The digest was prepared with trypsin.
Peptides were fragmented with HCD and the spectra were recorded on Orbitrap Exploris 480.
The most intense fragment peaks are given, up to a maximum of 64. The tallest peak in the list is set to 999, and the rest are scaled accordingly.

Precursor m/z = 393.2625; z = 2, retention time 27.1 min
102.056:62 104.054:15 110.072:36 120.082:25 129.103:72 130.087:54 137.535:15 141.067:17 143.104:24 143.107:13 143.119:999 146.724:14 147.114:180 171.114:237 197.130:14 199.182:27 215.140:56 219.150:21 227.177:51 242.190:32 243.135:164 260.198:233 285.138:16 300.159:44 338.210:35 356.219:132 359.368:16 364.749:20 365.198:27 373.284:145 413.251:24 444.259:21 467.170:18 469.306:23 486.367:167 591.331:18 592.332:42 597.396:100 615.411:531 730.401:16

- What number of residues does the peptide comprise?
  7 residues long.

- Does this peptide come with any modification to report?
  The answer is no.

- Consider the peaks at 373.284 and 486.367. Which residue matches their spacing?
  gap=113.083; residue=leucine or isoleucine (L/I); residue mass=113.084

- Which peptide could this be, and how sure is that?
  GLEIILK
Confidence in the match: 98%

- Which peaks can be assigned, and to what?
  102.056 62 immonium E
104.054 15 ?
110.072 36 ?
120.082 25 ?
129.103 72 y1-H2O
130.087 54 y1-NH3
137.535 15 ?
141.067 17 ?
143.104 24 ?
143.107 13 ?
143.119 999 a2
146.724 14 ?
147.114 180 y1
171.114 237 b2
197.130 14 ?
199.182 27 int II-CO
215.140 56 int LE-CO
219.150 21 ?
227.177 51 int II
242.190 32 ?
243.135 164 int LE
260.198 233 y2
285.138 16 ?
300.159 44 b3
338.210 35 int LEI-H2O
356.219 132 int LEI
359.368 16 ?
364.749 20 y6++
365.198 27 ?
373.284 145 y3
413.251 24 ?
444.259 21 ?
467.170 18 ?
469.306 23 int LEII
486.367 167 y4
591.331 18 ?
592.332 42 ?
597.396 100 y5-H2O
615.411 531 y5
730.401 16 ?